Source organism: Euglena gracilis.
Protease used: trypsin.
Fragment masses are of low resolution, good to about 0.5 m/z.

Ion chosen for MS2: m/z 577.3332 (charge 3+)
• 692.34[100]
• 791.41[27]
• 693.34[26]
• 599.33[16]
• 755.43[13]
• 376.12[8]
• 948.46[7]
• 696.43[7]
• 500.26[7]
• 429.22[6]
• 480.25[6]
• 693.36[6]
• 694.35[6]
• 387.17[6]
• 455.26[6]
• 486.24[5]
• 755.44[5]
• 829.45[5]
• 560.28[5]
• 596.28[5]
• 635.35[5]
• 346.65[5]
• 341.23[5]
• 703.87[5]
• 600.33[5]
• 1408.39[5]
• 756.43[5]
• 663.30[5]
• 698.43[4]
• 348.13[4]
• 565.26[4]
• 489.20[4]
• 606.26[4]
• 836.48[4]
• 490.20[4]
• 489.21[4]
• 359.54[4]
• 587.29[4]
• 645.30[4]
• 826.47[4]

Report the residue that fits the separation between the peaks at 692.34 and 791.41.
The residue mass of valine (V) is 99.07, which matches the gap of 99.07.

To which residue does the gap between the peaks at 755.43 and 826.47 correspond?
Difference 71.04, in line with alanine (A) (residue mass 71.04).

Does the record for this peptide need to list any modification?
No, there is none to report.

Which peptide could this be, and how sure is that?
- LAMLAVVGALVPDYLGK (prob. 99%)

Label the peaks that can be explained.
480.25 y4 | 692.34 y6 +PD | 346.65 y6++ | 791.41 y7 +V | 429.22 b4 | 500.26 b5 +A | 599.33 b6 +V | 698.43 b7 +V | 755.43 b8 +G | 826.47 b9 +A | 600.33 b6 M+1 | 693.34 y6 M+1

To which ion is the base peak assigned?
What appears at m/z 692.34 is y6, namely the last 6 residues (PDYLGK), charge 1+.

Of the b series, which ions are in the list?
b4, b5, b6, b7, b8 and b9.